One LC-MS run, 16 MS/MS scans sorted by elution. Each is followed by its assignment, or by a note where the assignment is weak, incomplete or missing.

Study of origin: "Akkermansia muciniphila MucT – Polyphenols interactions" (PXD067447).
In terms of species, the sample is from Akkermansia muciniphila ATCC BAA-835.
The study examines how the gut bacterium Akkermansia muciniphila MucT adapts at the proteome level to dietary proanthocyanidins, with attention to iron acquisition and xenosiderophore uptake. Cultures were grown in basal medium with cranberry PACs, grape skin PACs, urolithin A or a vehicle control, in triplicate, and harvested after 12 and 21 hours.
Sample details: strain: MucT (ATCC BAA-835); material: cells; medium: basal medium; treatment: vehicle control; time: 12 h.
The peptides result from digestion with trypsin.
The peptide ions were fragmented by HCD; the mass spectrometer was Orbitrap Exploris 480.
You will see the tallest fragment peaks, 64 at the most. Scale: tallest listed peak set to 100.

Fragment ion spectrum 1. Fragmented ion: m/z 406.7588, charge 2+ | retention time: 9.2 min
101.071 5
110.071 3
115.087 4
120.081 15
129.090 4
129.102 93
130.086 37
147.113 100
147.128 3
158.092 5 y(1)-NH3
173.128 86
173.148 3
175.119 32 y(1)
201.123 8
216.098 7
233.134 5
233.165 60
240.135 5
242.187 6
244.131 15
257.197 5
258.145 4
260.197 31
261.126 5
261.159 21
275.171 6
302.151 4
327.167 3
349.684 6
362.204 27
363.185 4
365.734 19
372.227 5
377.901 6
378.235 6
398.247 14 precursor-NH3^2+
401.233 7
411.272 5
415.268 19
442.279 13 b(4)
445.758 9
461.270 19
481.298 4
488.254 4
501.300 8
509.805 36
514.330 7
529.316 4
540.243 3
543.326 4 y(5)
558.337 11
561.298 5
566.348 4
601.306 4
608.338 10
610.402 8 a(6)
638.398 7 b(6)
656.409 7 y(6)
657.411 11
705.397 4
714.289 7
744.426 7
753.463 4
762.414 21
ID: RLTAPVR 65%; or something else 35%
Likely also present: SLKKGPFVSQK, 3+, precursor 406.91. Ions: y(1) 147.113, b(2) 201.123, y(2) 275.171, y(3) 362.204, y(4) 461.270, y(5) 608.338, y(6) 705.397, y(7) 762.414

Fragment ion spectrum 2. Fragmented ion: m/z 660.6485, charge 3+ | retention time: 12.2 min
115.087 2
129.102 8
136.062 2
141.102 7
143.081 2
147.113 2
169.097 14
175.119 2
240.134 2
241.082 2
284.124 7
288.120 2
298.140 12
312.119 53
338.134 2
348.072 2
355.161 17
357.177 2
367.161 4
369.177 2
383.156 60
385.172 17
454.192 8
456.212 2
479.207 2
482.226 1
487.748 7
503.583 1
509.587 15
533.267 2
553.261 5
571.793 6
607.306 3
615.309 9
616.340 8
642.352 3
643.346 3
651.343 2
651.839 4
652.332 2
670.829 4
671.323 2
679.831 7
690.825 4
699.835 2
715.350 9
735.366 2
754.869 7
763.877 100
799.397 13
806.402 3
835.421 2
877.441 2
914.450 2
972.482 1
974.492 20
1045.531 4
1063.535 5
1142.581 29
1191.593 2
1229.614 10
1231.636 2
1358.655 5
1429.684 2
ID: no peptide assigned

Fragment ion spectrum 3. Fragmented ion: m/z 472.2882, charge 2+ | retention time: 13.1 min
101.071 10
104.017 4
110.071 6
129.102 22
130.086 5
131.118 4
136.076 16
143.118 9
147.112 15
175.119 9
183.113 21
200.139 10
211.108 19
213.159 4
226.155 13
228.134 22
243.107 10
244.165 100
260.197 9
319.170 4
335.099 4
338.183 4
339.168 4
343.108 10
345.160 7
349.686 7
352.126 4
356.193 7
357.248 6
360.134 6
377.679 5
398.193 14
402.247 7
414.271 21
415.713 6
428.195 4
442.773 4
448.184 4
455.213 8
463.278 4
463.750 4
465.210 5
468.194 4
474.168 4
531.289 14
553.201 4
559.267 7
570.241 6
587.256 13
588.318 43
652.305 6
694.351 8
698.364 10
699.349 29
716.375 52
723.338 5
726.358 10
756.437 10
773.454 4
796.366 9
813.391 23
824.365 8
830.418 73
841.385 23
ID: no reliable match
Part of the spectrum fits: NLHSEAAYEQVR, 3+, precursor 472.90. Ions: y(1) 175.119, b(2) 228.134, y(3) 402.247, y(4) 531.289, b(6) 652.305, y(5) 694.351, b(7) 723.338

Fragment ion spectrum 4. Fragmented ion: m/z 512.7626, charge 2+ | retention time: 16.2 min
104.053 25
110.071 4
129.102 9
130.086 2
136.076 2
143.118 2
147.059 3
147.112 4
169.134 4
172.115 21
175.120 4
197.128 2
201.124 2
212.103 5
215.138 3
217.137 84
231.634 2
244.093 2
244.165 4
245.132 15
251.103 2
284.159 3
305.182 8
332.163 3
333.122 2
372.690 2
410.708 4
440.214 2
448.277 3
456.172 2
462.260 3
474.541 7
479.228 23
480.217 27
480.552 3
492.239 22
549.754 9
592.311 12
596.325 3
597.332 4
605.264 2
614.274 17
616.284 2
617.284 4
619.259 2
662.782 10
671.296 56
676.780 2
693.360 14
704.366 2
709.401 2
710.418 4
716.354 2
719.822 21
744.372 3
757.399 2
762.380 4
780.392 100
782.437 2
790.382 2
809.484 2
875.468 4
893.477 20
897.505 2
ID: no peptide assigned

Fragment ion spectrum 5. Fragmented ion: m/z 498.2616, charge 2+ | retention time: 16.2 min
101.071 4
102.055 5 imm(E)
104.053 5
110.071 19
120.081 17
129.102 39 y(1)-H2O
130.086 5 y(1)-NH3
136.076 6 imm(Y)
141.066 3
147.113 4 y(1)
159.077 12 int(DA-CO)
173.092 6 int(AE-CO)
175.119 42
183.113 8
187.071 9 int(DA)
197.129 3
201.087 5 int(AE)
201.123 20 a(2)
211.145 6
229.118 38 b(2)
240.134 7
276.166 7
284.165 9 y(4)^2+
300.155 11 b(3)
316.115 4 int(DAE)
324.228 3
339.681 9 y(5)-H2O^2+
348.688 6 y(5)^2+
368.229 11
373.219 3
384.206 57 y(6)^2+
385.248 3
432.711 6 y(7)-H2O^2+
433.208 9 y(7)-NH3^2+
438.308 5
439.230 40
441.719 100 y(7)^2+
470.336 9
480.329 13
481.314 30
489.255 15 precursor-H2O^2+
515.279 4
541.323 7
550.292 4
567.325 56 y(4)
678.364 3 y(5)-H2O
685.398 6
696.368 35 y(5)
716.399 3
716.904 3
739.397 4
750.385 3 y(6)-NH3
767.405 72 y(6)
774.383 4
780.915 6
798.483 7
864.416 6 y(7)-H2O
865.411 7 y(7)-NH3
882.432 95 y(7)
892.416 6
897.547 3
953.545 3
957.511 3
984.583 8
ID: LDAEYTRK 55%; or something else 45%
Likely also present: KGTDIMQHPSVIVRPGEK, 4+, precursor 498.78. Ions: b(5) 515.279, y(6) 685.398, b(7) 774.383, y(7) 798.483, y(8) 897.547, y(9) 984.583

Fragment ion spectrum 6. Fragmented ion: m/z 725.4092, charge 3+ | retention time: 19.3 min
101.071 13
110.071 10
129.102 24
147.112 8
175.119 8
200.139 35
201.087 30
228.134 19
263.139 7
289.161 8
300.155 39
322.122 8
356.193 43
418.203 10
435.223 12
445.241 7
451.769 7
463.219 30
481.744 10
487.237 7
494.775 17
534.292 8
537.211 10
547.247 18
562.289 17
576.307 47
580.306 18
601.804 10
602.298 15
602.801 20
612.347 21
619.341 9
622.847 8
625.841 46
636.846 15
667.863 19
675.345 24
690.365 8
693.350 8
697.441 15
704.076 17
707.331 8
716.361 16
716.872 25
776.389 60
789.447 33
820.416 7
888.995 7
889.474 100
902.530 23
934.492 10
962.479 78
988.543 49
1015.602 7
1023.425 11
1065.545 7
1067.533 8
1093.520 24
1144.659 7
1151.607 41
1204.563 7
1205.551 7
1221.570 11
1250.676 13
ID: no peptide assigned
Part of the spectrum fits: AEVYVLTKEEGGR, 2+, precursor 725.88. Ions: y(1) 175.119, b(2) 201.087, y(3) 289.161, b(3) 300.155, y(4) 418.203, b(4) 463.219, y(5) 547.247, b(5) 562.289, y(6) 675.345, y(7) 776.389, y(8) 889.474, y(9) 988.543, y(10) 1151.607, y(11) 1250.676

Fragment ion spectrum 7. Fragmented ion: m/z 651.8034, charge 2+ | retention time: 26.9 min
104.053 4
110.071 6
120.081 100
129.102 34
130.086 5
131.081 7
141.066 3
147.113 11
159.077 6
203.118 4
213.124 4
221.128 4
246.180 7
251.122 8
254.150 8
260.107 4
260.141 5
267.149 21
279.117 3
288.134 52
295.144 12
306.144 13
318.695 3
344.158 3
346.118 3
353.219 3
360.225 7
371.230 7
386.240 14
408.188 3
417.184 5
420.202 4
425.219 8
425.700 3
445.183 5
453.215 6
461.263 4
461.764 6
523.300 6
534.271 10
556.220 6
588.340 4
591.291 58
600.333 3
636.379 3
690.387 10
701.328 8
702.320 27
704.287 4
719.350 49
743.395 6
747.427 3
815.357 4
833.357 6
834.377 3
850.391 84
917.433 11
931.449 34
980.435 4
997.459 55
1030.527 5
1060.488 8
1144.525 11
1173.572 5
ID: not identified
Part of the spectrum fits: KLEPWIDNMR, 2+, precursor 651.33. Ions: b(3) 371.230, y(3) 420.202, y(7) 931.449, y(8) 1060.488, y(9) 1173.572

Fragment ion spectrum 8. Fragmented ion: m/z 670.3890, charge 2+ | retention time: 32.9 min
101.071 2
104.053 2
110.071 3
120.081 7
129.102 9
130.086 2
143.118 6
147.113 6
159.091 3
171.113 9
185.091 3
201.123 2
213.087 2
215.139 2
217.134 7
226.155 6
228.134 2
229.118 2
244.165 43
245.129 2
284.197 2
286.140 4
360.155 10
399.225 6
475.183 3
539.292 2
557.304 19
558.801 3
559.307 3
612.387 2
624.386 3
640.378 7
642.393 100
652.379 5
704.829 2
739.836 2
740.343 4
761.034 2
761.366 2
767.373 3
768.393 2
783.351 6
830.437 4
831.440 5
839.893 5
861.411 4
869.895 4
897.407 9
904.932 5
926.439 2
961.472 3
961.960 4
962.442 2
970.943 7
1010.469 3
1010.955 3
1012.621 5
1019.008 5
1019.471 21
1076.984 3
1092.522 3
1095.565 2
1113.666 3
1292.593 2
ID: no peptide assigned

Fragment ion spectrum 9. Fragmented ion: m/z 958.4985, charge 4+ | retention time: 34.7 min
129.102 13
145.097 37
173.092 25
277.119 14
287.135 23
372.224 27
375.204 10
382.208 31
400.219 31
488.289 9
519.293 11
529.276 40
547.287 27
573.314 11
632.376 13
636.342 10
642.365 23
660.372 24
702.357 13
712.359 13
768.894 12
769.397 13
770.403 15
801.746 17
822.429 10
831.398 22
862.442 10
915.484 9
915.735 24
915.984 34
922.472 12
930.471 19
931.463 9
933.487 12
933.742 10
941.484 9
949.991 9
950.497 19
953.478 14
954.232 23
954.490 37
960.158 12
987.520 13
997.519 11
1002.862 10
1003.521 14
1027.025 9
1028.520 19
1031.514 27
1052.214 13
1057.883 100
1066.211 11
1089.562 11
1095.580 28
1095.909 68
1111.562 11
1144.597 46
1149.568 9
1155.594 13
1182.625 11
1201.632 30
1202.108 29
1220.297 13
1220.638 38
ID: no reliable match
Part of the spectrum fits: TGNLLHLSGGISVNGDDKYFGKVGQELTVEEGQAAAR, 4+, precursor 958.49. Ions: y(6) 573.314, b(6) 636.342, y(7) 702.357, y(8) 831.398, y(10) 1031.514, y(11) 1144.597

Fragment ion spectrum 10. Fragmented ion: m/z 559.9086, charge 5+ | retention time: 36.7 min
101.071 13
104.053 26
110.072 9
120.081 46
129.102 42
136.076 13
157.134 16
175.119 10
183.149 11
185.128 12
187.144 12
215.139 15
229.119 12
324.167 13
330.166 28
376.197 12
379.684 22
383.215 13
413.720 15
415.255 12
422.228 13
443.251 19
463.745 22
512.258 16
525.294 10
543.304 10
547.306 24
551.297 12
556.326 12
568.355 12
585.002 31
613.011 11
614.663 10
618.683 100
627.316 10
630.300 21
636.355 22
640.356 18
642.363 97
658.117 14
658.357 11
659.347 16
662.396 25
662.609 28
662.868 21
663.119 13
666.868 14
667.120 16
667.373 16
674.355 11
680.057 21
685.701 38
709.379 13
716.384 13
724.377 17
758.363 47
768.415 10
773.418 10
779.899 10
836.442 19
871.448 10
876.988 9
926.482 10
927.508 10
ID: unassigned

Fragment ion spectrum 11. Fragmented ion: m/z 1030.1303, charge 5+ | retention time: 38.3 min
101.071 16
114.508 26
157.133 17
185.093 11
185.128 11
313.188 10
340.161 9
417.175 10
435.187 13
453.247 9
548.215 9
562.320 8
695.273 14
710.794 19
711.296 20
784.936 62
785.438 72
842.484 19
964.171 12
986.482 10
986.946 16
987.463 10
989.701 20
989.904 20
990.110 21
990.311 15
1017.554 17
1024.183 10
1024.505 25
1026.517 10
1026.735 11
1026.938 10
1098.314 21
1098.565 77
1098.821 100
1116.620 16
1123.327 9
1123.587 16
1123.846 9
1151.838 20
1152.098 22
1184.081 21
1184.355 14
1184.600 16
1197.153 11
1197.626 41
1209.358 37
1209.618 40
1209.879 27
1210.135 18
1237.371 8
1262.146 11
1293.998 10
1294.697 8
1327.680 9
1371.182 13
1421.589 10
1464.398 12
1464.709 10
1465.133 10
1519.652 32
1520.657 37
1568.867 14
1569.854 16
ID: no confident match

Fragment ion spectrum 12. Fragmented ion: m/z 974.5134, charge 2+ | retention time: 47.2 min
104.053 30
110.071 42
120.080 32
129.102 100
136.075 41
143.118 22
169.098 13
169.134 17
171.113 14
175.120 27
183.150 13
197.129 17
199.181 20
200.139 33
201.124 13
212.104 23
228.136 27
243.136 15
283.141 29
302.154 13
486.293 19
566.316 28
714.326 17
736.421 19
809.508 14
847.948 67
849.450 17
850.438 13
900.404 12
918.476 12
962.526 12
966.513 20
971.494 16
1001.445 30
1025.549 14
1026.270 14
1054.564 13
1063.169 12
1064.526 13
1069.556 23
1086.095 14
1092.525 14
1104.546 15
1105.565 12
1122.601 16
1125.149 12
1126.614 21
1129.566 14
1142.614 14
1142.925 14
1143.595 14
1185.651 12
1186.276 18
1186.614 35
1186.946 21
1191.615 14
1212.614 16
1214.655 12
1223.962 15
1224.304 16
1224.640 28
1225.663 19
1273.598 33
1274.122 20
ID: no peptide assigned

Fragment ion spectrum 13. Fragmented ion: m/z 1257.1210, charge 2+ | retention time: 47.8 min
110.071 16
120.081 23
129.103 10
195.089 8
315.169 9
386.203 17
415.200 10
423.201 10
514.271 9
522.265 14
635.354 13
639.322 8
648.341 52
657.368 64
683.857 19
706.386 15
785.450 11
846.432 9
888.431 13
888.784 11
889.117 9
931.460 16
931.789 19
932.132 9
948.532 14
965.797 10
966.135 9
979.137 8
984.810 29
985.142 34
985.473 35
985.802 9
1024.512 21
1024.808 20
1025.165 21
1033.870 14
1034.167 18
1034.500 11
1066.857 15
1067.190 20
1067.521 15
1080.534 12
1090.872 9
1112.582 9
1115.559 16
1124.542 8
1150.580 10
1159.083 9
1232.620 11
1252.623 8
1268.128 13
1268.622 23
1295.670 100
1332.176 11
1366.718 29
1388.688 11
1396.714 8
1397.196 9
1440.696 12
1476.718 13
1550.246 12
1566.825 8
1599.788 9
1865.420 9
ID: no confident match

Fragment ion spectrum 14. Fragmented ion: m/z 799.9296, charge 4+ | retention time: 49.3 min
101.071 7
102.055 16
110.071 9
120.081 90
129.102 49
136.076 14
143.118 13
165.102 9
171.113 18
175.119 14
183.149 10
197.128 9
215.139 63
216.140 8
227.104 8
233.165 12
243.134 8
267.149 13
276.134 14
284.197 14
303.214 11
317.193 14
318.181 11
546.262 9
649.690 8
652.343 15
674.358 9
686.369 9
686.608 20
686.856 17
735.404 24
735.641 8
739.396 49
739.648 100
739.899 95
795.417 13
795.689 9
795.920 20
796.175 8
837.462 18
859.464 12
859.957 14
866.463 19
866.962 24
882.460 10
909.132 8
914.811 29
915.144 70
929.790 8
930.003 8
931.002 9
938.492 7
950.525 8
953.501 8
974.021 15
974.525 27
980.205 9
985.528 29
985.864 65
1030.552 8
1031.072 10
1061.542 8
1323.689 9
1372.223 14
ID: not identified

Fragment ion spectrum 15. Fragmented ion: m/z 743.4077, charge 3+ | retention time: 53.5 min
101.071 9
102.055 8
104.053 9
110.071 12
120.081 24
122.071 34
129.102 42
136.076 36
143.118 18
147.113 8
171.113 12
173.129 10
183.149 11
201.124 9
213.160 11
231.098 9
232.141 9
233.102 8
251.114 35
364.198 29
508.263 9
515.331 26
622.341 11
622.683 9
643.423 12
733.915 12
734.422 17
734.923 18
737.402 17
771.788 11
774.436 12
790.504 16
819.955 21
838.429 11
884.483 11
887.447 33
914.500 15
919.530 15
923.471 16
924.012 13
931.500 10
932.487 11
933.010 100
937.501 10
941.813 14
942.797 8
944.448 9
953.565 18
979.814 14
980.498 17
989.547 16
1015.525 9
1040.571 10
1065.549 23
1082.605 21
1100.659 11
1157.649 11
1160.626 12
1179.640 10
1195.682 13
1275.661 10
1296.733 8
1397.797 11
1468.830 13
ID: no reliable match

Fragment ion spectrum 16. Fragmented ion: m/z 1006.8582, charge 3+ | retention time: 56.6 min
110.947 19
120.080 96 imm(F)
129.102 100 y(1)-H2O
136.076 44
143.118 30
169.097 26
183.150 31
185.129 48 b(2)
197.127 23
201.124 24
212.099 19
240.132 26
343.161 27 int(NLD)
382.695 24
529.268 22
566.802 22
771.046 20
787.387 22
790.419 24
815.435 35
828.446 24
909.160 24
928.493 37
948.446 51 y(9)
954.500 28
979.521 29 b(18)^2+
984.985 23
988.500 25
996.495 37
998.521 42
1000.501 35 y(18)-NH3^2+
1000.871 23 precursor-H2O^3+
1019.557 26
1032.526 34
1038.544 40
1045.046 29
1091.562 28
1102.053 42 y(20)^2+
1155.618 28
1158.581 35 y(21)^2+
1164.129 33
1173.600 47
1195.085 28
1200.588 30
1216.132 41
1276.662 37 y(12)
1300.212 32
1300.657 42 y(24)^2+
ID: IAFSGLNLDAVWENIVKSIGGIEMEQGK 90%
Modified residues: none
Calculated mass: 3017.5532 Da
Mass error: -0.1 ppm
Share of listed intensity explained: 35%
Protein match: DUF4391 domain-containing protein (Amuc_1520, B2ULF4)
Order not shown by the fragments: I1-A2, F3-S4, G5-N7, D9-V16, K17-S18, G20-K28